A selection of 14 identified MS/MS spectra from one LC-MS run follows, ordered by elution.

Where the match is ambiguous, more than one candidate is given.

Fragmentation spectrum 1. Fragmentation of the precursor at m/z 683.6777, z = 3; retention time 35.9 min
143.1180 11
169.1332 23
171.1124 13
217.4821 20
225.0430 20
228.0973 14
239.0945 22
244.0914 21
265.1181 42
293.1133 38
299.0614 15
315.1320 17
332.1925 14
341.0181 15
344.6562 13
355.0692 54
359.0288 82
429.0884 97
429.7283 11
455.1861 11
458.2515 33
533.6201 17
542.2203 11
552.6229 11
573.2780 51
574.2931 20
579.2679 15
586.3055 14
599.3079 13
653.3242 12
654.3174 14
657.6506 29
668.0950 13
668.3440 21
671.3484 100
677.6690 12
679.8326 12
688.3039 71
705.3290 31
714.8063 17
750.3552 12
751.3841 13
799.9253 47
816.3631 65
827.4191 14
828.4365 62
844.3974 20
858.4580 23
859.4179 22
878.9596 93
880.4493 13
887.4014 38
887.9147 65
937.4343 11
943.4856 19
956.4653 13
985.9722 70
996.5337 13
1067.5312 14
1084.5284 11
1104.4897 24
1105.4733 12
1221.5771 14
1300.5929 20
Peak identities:
  265.12 a_2+
  293.11 b_2+
  429.73 y_8++
  552.62 y_17+++
  586.31 y_18+++
  677.67 precursor-H2O+++
  799.93 y_16++
  828.44 y_17++
  858.46 y_8+
  878.96 y_18++
  943.49 y_19++
Likeliest peptide: YETGPGGTSRGKPAMGDVLR - fairly confident
PTMs: none

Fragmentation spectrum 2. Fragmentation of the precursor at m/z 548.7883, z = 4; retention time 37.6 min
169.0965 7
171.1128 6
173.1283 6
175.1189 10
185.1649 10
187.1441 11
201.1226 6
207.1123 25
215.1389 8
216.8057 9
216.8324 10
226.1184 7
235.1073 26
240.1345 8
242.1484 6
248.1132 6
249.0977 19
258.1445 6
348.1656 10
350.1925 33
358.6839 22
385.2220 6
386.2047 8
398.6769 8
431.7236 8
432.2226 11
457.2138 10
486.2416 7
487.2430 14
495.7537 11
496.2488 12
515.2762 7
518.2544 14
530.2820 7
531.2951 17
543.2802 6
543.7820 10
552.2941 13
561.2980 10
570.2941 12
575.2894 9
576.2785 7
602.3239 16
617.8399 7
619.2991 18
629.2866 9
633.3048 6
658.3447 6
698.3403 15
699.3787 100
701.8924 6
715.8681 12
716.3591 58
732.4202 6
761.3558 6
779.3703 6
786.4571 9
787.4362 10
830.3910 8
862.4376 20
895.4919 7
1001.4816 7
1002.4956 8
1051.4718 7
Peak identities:
  248.11 b_2-H2O+
  249.10 b_2-NH3+
  258.14 y_2-NH3+
  348.17 b_3-NH3+
  358.68 y_6++
  386.20 y_3-NH3+
  495.75 b_9-H2O++
  496.25 b_9-NH3++
  518.25 y_4+
  552.29 b_10-H2O++
  561.30 b_10++
  575.29 b_5-H2O+
  576.28 b_5-NH3+
  617.84 b_11++
  619.30 y_5+
  633.30 b_6-NH3+
  698.34 y_6-H2O+
  716.36 y_6+
  761.36 b_7-H2O+
  779.37 b_7+
  830.39 y_7+
Likeliest peptide: QHVIDGEKTIIQNPTDQQK - fairly confident
PTMs: none

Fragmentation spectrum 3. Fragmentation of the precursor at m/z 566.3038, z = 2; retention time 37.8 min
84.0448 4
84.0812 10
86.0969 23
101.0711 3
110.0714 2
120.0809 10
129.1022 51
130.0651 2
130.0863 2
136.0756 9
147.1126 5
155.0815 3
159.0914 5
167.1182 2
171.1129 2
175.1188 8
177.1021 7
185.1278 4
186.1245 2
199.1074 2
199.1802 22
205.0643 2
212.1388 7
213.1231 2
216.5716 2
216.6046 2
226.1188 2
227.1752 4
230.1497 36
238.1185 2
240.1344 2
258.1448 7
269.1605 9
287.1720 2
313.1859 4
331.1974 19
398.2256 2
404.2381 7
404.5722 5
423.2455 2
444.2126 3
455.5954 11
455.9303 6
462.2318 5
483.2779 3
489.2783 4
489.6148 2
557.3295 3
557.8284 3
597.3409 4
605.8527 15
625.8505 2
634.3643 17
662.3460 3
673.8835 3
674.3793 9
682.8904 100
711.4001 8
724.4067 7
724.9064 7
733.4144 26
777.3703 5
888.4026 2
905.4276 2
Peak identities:
  84.04 imm(Q-NH3)
  84.08 imm(K-NH3)
  86.10 imm(L/I)
  101.07 imm(Q)
  129.10 y_1-H2O+
  130.09 y_1-NH3+
  147.11 y_1+
  199.18 a_2+
  227.18 b_2+
  462.23 y_5+
  662.35 y_7+
  777.37 y_8+
  888.40 y_9-NH3+
  905.43 y_9+
Likeliest peptide: LLQDSLGGNSK - fairly confident
PTMs: none

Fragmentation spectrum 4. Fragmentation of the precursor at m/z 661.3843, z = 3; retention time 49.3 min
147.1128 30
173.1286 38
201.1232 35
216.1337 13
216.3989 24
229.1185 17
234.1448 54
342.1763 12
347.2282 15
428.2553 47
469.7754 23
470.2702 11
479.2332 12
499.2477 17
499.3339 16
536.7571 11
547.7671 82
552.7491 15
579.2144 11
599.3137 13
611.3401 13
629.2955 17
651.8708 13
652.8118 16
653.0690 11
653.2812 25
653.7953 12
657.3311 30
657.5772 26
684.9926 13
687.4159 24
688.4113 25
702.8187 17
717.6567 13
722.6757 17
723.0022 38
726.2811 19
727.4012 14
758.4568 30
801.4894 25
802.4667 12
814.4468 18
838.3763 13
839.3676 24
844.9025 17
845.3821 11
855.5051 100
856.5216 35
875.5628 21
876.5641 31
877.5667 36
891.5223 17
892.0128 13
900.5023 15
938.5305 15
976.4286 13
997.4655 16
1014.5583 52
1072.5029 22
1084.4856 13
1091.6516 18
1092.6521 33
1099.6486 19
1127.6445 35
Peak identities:
  147.11 y_1+
  173.13 a_2+
  201.12 b_2+
  428.26 y_8++
  499.33 y_4+
  687.42 y_6+
  758.46 y_7+
  855.51 y_8+
  891.52 y_16++
  1014.56 b_9+
  1099.65 a_10+
  1127.64 b_10+
Likeliest peptide: TVSERITLNLPASTPVRK - fairly confident
PTMs: none

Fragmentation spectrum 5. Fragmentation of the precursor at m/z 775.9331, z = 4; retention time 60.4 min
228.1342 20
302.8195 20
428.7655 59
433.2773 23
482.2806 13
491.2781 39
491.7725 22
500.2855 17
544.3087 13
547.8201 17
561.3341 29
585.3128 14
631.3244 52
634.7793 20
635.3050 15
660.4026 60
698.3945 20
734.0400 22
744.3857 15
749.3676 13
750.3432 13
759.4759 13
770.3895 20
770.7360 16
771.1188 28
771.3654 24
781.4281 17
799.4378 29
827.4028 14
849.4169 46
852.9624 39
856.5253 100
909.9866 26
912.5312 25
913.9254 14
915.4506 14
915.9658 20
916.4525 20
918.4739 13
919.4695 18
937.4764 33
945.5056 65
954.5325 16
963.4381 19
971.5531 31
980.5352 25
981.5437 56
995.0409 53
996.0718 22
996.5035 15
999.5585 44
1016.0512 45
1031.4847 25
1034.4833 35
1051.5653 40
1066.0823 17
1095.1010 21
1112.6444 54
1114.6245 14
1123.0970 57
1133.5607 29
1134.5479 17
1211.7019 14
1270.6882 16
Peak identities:
  228.13 int(NI)
  428.77 y_8++
  433.28 y_4+
  491.28 b_9-H2O++
  491.77 b_9-NH3++
  500.29 b_9++
  544.31 y_5-NH3+
  547.82 b_10-H2O++
  561.33 y_5+
  585.31 b_5+
  660.40 y_6+
  698.39 b_6+
  759.48 y_7+
  781.43 b_22+++
  799.44 b_7+
  852.96 y_16++
  856.53 y_8+
  909.99 y_17++
  912.53 b_8+
  945.51 y_18++
  954.53 y_9-NH3+
  971.55 y_9+
  980.54 b_18++
  981.54 b_9-H2O+
  995.04 y_19++
  999.56 b_9+
  1016.05 b_19++
  1095.10 y_21++
  1112.64 b_10+
  1123.10 b_21++
  1211.70 b_11+
  1270.69 y_12+
Likeliest peptide: VTNRNITLSLVANPSHLEAVDPVVQGKTK - confident
PTMs: none

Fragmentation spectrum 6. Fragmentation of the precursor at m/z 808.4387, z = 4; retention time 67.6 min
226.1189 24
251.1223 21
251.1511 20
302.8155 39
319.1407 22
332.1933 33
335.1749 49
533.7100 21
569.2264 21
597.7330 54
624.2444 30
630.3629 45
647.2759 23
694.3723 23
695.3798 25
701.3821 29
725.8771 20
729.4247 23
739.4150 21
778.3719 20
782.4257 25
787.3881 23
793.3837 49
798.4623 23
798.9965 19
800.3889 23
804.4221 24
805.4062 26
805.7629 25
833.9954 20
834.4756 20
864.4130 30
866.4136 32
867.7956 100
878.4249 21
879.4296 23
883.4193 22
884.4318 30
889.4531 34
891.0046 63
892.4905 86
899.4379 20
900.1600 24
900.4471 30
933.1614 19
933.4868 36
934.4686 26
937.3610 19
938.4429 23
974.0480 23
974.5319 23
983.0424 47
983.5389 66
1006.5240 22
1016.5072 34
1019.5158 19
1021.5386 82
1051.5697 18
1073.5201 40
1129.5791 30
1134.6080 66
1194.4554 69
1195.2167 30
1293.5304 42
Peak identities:
  335.17 y_3+
  630.36 y_6+
  701.38 b_19+++
  725.88 y_14++
  798.46 b_14++
  805.76 b_22+++
  834.00 b_15++
  867.80 b_24+++
  891.00 b_16++
  900.16 b_25+++
  933.16 b_26+++
  974.05 b_18-H2O++
  974.53 b_18-NH3++
  983.04 b_18++
  983.54 b_18++ 13C
  1016.51 y_10+
  1051.57 b_19++
  1129.58 y_11+
Likeliest peptide: INRVTDRNITLSLVANPSHLEAADPVVMGK - fairly confident
PTMs: none

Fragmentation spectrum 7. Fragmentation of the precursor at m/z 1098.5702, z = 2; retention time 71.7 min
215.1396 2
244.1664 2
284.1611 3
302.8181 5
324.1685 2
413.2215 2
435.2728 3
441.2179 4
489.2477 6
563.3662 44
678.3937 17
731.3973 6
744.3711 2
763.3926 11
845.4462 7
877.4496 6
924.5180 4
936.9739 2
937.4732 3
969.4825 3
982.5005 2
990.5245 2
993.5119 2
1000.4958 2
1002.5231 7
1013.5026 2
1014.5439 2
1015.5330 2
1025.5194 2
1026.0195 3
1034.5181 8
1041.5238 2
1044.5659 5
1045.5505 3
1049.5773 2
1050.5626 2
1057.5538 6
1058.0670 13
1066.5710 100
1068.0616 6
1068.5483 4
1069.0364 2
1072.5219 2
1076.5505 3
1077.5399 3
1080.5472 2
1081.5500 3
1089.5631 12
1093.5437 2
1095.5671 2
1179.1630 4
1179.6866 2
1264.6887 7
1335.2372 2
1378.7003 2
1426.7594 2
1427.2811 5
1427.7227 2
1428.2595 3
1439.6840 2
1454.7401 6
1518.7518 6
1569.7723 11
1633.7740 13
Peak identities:
  215.14 b_2+
  563.37 y_4+
  678.39 y_5+
  731.40 y_12-CH4SO++
  763.39 y_12++
  845.45 y_14-CH4SO++
  877.45 y_14++
  982.50 y_16-H2O++
  990.52 y_8-NH3+
  1025.52 b_17++
  1026.02 b_17++ 13C
  1066.57 precursor-CH4SO++
  1089.56 precursor-H2O++
  1454.74 b_13-CH4SO+
  1518.75 b_13+
  1569.77 b_14-CH4SO+
  1633.77 b_14+
Likeliest peptide: TLLDIDNTRM[+15.9949]TLDDFRIK - fairly confident
PTMs: oxidation on M10

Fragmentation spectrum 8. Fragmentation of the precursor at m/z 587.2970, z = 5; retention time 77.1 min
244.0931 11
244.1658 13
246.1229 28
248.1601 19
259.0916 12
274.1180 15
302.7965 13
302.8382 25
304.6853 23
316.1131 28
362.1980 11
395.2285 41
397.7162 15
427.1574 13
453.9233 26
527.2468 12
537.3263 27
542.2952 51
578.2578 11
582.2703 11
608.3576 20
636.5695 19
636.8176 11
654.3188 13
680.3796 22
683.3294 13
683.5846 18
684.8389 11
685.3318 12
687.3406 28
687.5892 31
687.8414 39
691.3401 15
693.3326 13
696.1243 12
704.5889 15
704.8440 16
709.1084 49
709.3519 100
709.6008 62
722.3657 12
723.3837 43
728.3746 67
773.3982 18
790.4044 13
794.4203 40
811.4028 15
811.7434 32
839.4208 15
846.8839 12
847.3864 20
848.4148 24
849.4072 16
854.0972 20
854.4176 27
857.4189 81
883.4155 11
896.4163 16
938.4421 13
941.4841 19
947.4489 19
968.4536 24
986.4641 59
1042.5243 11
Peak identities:
  244.17 y_2+
  304.69 y_5++
  362.20 y_6++
  397.72 y_7++
  537.33 y_4+
  608.36 y_5+
  654.32 y_17+++
  691.34 y_13-NH3++
  723.38 y_6+
  794.42 y_7+
  811.40 y_21+++
  811.74 y_21+++ 13C
  839.42 b_7-H2O+
  854.10 y_22+++
  896.42 b_15++
  941.48 y_8+
  1042.52 y_9+
Likeliest peptide: VSWQDLKDFMRQAGEVTFADAHRPK - fairly confident
PTMs: none
Probable second peptide in the scan: DAEEWFFTK (2+, m/z 586.77): y_2+ 248.16, b_3+ 316.11, y_3+ 395.23, y_4+ 542.30, y_5+ 728.37

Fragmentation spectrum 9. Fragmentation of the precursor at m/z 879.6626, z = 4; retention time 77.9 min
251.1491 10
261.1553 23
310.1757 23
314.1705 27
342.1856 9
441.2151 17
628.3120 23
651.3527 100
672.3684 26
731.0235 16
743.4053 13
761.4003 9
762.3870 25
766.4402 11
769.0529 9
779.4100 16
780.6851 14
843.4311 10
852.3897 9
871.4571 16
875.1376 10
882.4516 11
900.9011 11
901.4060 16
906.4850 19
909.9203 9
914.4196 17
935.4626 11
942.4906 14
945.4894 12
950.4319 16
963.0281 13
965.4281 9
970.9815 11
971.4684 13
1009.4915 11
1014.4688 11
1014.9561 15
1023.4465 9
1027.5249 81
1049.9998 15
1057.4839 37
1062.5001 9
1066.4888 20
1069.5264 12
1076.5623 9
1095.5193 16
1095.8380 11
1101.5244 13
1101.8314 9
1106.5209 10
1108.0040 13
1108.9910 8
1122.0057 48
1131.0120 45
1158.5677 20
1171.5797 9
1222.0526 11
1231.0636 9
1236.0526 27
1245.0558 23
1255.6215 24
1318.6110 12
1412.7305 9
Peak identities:
  310.18 y_2+
  314.17 b_3+
  342.19 int(PLM)
  441.22 y_3+
  628.31 y_10++
  651.35 y_5+
  762.39 y_6-NH3+
  779.41 y_6+
  843.43 b_8+
  935.46 b_16++
  1027.52 y_8+
  1057.48 b_18-H2O++
  1066.49 b_18++
  1122.01 b_19-H2O++
  1131.01 b_19++
  1158.57 y_9+
  1236.05 b_21-H2O++
  1245.06 b_21++
  1255.62 y_10+
Likeliest peptide: DVVVDLVCYRRNGHNEM[+15.9949]DEPMFTQPLMYK - fairly confident
PTMs: oxidation on M17

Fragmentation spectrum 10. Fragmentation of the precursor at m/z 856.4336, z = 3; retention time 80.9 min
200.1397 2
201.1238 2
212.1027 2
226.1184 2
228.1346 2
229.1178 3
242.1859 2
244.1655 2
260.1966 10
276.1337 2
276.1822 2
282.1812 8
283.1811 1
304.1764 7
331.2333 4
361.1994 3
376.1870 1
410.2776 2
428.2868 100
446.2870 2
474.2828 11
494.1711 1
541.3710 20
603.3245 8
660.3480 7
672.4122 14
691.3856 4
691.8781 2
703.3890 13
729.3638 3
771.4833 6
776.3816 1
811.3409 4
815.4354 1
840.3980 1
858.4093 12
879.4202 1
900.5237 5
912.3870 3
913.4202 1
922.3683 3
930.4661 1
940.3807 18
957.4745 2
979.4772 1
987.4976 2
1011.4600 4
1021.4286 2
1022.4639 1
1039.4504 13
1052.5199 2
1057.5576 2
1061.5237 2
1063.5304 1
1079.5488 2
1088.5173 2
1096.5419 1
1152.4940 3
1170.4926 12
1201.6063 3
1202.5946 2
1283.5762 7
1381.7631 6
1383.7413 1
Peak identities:
  201.12 a_2+
  229.12 b_2+
  376.19 b_3+
  691.39 y_11++
  811.34 b_7+
  912.39 a_8+
  922.37 b_8-H2O+
  930.47 y_15++
  940.38 b_8+
  987.50 y_16++
  1052.52 y_17-NH3++
  1088.52 b_18-H2O++
  1096.54 y_18++
  1202.59 b_20-NH3++
  1283.58 b_11+
  1381.76 y_11+
Likeliest peptide: VEFAFNCEFVPVEFHEIRQVK - fairly confident
PTMs: none

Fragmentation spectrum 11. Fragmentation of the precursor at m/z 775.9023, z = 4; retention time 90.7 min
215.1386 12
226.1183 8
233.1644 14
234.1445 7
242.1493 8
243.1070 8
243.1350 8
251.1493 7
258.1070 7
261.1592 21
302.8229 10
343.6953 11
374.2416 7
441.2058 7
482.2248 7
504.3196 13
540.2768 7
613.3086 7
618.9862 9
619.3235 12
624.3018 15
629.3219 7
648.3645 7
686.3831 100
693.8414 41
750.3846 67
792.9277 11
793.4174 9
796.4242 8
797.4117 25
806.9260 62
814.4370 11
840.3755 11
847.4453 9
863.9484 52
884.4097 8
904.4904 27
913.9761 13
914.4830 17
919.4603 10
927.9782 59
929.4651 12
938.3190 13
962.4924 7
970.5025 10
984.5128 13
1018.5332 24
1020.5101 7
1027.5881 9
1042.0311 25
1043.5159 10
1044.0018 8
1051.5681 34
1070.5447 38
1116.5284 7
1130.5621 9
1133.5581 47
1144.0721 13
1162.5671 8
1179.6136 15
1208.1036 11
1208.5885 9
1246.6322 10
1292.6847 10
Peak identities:
  215.14 int(LE-CO)
  226.12 int(QP)
  242.15 int(QL)
  243.11 int(NQ)
  243.14 int(LE)
  343.70 y_6++
  374.24 y_3+
  441.21 int(QPNT)
  540.28 int(PNTQV)
  618.99 b_16+++
  619.32 b_16+++ 13C
  629.32 b_11++
  686.38 y_6+
  693.84 b_12++
  750.38 b_13++
  796.42 y_7-H2O+
  797.41 y_7-NH3+
  806.93 b_14++
  814.44 y_7+
  863.95 b_15++
  913.98 y_16-NH3++
  914.48 y_16-NH3++ 13C
  919.46 b_16-NH3++
  927.98 b_16++
  970.50 y_17-NH3++
  984.51 b_17++
  1018.53 y_9+
  1042.03 b_18++
  1070.54 b_19++
  1116.53 y_10-NH3+
  1133.56 y_10+
  1144.07 b_20++
  1208.10 b_21++
  1246.63 y_11+
Likeliest peptide: AGDREVQRTMLELLNQLDGFQPNTQVK - fairly confident
PTMs: none

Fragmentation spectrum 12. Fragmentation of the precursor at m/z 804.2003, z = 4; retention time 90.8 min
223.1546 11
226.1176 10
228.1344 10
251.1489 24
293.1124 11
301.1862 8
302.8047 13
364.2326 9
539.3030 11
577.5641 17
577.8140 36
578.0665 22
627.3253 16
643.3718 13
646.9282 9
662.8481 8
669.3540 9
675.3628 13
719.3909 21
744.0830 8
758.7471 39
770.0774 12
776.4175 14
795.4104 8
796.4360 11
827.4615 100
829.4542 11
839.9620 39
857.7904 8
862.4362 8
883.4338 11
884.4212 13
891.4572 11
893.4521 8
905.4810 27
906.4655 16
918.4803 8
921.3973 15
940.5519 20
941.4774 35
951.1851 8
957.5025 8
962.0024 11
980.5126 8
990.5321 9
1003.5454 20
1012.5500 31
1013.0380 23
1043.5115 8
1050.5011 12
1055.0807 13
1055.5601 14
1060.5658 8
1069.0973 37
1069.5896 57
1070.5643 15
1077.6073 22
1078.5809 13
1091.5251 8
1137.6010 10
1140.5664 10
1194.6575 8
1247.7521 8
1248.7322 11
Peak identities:
  223.15 int(IH-CO)
  226.12 int(PAG)
  251.15 int(IH)
  364.23 int(IHL)
  539.30 y_10++
  627.33 b_11++
  643.37 y_6+
  662.85 b_12++
  675.36 b_18+++
  719.39 b_13++
  758.75 b_20+++
  796.44 b_21+++
  827.46 y_8+
  839.96 b_15++
  857.79 b_23+++
  905.48 b_16++
  940.55 y_9+
  1003.55 b_18-H2O++
  1012.55 b_18++
  1060.57 y_10-NH3+
  1069.10 b_19++
  1069.59 b_19++ 13C
  1077.61 y_10+
  1137.60 b_20++
Likeliest peptide: AVMRRWLPAGDALLQMITIHLPSPVTAQK - fairly confident
PTMs: none

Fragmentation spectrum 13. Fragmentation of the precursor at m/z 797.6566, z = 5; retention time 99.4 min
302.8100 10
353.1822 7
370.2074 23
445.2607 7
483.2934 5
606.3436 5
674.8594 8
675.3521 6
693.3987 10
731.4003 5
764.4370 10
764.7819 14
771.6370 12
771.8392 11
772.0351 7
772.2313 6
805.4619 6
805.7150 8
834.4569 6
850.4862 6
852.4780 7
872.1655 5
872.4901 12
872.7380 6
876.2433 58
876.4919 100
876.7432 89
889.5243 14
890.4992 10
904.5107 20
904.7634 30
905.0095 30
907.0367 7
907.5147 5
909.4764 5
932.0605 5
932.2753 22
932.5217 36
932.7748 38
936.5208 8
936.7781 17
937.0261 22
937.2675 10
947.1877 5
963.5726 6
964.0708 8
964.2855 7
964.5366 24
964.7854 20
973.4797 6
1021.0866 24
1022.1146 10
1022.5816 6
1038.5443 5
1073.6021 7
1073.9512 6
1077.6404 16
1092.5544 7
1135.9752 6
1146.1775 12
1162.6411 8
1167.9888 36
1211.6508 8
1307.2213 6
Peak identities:
  353.18 b_3-NH3+
  370.21 b_3+
  445.26 y_8++
  483.29 b_4+
  693.40 y_6+
  764.44 y_20+++
  850.49 y_15++
  872.49 y_8-NH3+
  889.52 y_8+
  890.50 b_23+++
  907.04 y_16++
  963.57 y_17++
  964.07 y_17++ 13C
  1021.09 y_18++
  1073.60 y_28+++
  1077.64 y_19++
  1146.18 y_20++
  1167.99 y_31+++
Likeliest peptide: LQQLPADFGRLVNLQHLDLLNNRLVTLPVSFAQLK - fairly confident
PTMs: none

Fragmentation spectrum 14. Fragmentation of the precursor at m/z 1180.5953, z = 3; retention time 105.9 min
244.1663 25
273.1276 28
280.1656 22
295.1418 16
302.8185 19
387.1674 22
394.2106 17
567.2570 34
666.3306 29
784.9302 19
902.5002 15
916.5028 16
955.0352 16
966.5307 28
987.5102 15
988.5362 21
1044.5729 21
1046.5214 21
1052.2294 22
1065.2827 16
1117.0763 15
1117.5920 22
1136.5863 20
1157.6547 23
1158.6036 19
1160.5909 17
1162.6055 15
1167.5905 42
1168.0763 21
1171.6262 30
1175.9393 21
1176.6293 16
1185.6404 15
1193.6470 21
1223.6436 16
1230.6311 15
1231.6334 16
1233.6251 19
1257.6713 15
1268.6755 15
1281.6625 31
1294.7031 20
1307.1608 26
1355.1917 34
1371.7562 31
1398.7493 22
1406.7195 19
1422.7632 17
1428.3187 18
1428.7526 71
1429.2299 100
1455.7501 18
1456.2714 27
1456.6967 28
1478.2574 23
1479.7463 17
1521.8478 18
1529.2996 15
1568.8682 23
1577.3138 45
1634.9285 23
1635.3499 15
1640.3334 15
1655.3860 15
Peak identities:
  244.17 y_2+
  273.13 b_2+
  387.17 b_3+
  394.21 int(VFF)
  567.26 b_5-H2O+
  666.33 b_6-H2O+
  966.53 y_17++
  1117.08 y_20++
  1158.60 y_21-H2O++
  1167.59 y_21++
  1176.63 y_10-NH3+
  1193.65 y_10+
  1281.66 y_23++
  1355.19 y_24++
  1428.75 y_25++
  1478.26 y_26++
  1577.31 y_28++
Likeliest peptide: [+42.0106]-MVNPTVFFDITADDEPLGRVSFELFADKVPK - fairly confident
PTMs: acetylation on the N-terminus

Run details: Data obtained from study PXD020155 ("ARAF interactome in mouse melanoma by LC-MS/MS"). Sampled organism(s): Mus musculus. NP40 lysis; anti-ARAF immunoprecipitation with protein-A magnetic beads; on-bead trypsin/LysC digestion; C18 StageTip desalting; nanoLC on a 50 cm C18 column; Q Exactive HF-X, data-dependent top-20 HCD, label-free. The digest was prepared with trypsin. Recorded with HCD fragmentation (instrument: Q Exactive HF-X).